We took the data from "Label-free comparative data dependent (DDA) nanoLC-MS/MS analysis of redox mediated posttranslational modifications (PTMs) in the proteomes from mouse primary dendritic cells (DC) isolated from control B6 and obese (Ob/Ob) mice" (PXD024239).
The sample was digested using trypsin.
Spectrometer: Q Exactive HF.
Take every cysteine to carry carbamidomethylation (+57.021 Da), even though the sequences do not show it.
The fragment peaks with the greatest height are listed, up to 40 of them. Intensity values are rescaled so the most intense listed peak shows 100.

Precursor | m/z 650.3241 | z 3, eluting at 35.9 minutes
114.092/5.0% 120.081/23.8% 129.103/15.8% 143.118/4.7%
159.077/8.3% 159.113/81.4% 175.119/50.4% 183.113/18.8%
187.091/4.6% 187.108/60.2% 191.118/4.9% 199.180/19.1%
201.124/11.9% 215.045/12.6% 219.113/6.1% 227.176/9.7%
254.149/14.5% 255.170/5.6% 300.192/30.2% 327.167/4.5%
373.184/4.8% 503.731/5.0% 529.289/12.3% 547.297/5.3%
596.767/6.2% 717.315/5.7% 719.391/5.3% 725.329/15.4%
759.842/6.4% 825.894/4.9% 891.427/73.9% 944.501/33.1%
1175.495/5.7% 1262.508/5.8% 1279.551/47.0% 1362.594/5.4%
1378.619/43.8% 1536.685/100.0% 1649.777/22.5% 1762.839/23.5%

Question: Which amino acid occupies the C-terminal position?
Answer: It is arginine (R).

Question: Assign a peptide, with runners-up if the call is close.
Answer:
#1 SVLLSAVSGEDTQDRTDR, 99%

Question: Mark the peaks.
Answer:
159.077 → int(SA)
159.113 → a2
175.119 → y1
183.113 → int(LS-H2O)
187.108 → b2
199.180 → int(LL-CO)
201.124 → int(LS)
227.176 → int(LL)
300.192 → b3
373.184 → y3-H2O
503.731 → y8^2
529.289 → y4-H2O
547.297 → y4
596.767 → y10^2
725.329 → y13^2
759.842 → y14-H2O^2
891.427 → y7
1175.495 → y10-NH3
1279.551 → y11
1378.619 → y12
1536.685 → y14
1649.777 → y15
1762.839 → y16

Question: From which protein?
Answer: Eukaryotic translation initiation factor 3 subunit A (Eif3a, P23116), residues 126 to 143.

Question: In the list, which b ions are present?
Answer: b2 and b3.

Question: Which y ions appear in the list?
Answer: y1, y4, y7, y8, y10, y11, y12, y13, y14, y15 and y16.